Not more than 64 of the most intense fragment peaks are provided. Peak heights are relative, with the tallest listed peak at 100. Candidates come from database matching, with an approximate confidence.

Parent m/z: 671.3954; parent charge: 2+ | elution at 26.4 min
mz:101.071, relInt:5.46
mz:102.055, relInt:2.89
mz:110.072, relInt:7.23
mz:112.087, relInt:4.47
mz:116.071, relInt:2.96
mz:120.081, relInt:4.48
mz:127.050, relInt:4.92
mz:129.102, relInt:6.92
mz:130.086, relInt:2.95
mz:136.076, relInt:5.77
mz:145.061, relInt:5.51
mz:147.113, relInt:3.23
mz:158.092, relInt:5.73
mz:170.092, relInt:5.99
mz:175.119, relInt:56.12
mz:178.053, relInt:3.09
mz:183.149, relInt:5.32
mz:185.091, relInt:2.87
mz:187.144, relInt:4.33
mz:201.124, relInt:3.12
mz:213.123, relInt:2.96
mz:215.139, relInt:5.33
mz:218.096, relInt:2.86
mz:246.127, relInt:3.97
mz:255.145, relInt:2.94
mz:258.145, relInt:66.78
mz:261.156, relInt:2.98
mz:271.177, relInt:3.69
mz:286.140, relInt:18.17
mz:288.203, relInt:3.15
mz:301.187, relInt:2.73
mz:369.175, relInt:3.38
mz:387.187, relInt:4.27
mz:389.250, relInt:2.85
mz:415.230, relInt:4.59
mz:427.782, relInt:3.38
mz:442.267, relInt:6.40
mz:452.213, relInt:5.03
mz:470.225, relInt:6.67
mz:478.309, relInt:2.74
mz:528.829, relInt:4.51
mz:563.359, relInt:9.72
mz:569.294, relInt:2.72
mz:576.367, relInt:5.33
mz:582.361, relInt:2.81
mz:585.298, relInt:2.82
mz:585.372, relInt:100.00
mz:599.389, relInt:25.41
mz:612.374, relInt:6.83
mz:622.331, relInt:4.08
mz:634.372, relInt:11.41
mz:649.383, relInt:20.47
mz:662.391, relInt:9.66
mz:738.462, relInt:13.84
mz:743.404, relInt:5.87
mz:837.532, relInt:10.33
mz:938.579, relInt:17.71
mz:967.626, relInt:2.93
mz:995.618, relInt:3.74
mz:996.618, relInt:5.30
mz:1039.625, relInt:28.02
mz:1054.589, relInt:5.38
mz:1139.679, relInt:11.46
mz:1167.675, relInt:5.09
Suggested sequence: [+57.0215]-DLTTVRPITIR
Posterior probability: 80%
Close rivals: D[+57.0215]LTTVRPITIR (5%)
The fragments leave the site open.
Source protein: Polyribonucleotide nucleotidyltransferase (pnp, A0A291IL37)
Fragment assignments (first sequence):
* 175.119 = y1
* 288.203 = y2
* 389.250 = y3
* 599.389 = y5
* 427.782 = y7++
* 478.309 = y8++
* 528.829 = y9++
* 585.372 = y10++
* 286.140 = b2
* 387.187 = b3
* 743.404 = b6
* 1054.589 = b9
* 1167.675 = b10
* 158.092 = y1-NH3
* 271.177 = y2-NH3
* 582.361 = y5-NH3
* 738.462 = y6-NH3
* 837.532 = y7-NH3
* 938.579 = y8-NH3
* 1039.625 = y9-NH3
* 576.367 = y10-H2O++
* 369.175 = b3-H2O
* 470.225 = b4-H2O
* 569.294 = b5-H2O
* 145.061 = a1
* 258.145 = a2
* 1139.679 = a10
* 662.391 = p-H2O++
* 187.144 = internal LT-CO
* 201.124 = internal TV
* 215.139 = internal LT
* 112.087 = R-NH3 immonium

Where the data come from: The sample analysed here came from Methylomonas sp. Recorded for this sample: strain: DH-1; material: cells; medium: nitrate mineral salts medium with 20% methane. Digestion protease: trypsin. MS/MS on Q Exactive Plus, fragmentation by HCD.